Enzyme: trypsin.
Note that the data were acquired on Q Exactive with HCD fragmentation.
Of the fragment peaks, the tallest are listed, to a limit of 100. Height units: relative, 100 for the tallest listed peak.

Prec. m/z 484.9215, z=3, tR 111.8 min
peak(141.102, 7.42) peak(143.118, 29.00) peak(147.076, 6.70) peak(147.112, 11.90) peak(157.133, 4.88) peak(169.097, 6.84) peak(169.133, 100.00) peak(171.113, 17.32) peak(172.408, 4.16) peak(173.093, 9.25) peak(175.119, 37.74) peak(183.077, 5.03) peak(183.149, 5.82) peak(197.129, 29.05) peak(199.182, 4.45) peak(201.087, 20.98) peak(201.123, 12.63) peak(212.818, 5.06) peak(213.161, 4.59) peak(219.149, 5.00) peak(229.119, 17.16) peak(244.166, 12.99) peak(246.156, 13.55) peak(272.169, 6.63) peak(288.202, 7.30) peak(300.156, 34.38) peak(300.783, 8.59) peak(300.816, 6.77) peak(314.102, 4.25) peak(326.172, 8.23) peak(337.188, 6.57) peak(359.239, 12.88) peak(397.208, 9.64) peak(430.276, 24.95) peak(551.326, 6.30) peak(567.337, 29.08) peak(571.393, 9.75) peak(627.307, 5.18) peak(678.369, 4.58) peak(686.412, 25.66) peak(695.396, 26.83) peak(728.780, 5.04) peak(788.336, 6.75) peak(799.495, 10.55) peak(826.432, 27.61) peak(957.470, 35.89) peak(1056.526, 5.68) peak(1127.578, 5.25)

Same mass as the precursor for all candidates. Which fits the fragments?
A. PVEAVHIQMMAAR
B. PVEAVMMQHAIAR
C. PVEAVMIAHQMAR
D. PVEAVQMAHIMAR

B, peptide PVEAVMMQHAIAR. Matching the b and y ions to the spectrum gives 8 for A, 14 for B, 10 for C and 8 for D.

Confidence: 0.99
What each peak is: int(AV-28) = 143.118, a2 = 169.133, int(AV) = 171.113, int(EA-28) = 173.093, y1 = 175.119, int(EA-18) = 183.077, b2 = 197.129, int(EA) = 201.087, int(VE-28) = 201.123, int(VE) = 229.119, y2 = 246.156, int(VEA) = 300.156, b3 = 326.172, y3 = 359.239, b4 = 397.208, y4 = 430.276, y5 = 567.337, b6 = 627.307, y6-17 = 678.369, y6 = 695.396, y7 = 826.432, y8 = 957.470, y9 = 1056.526, y10 = 1127.578